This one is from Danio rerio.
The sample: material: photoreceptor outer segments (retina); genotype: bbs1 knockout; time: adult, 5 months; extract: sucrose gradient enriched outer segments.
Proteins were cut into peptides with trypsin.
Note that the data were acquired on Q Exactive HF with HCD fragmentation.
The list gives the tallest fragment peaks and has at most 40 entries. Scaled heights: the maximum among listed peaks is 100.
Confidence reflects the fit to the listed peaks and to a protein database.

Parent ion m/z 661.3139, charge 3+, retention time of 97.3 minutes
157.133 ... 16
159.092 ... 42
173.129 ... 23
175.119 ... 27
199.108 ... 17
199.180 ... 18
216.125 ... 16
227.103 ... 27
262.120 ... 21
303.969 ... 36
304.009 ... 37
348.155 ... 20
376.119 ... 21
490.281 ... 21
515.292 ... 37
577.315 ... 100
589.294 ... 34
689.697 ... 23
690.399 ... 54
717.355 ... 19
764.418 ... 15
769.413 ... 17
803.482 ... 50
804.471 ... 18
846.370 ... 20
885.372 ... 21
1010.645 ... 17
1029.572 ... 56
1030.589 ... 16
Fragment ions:
| m/z | ion |
|---|---|
| 577.315 | y5 |
| 1029.572 | y9 |
| 690.399 | y6 |
| 803.482 | y7 |
| 515.292 | y9++ |
| 175.119 | y1 |
| 227.103 | int. EP |
| 490.281 | y4 |
| 376.119 | b3 |
| 348.155 | int. PYS |
| 199.108 | int. EP-CO |
Possible identities: {"MEDTEPYSPELLSAMIR": "high, 90%"}
PTMs: none | Calculated mass: 1980.9173 Da | Precursor error: +1.3 ppm | Explained intensity: 51% | Bonds covered: 7 of 16 | Protein: Guanine nucleotide-binding protein G(o) subunit alpha (gnao1a, F8W442) | Position in protein: 114-130 | Organism: Danio rerio | Precursor neutral mass: 1980.920 Da